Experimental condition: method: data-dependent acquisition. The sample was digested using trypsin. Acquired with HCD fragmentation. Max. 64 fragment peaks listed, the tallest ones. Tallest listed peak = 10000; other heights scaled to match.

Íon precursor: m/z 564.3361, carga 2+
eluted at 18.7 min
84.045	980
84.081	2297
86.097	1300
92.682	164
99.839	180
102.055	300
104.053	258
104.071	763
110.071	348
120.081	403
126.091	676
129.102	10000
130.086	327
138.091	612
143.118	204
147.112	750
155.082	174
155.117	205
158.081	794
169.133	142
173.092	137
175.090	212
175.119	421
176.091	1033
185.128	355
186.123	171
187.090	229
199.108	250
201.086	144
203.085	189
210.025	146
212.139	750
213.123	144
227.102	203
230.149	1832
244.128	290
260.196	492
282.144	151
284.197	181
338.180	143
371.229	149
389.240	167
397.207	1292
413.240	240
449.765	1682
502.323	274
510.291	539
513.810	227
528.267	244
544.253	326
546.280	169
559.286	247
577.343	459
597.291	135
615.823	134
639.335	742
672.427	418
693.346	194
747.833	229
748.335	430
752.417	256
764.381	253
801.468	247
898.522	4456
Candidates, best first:
1. TKPEK[Acetyl]LELK (confidence 0.45)
2. TKPEK[Acetyl]IEIK (confidence 0.45)
Mass alone cannot separate the I and L versions.
Ions assigned, taking the likeliest candidate: y1-H2O = 129.102, y7 = 898.522, immonium K-NH3 = 84.081, b2 = 230.149, y7^2+ = 449.765, immonium L/I = 86.097, int(PEK[Acetyl]) = 397.207, immonium E-H2O = 84.045, y1 = 147.112, b2-H2O = 212.139, int(PEK[Acetyl]LE) = 639.335, immonium K(ac)-NH3 = 126.091, int(PEK[Acetyl]L) = 510.291, y2 = 260.196, y5 = 672.427, y1-NH3 = 130.086, immonium E = 102.055, y4 = 502.323, int(PEK[Acetyl]LEL) = 752.417, y6 = 801.468, int(EK[Acetyl]L) = 413.240, y8^2+ = 513.810, immonium K(ac) = 143.118, y3 = 389.240, y3-H2O = 371.229, b2-NH3 = 213.123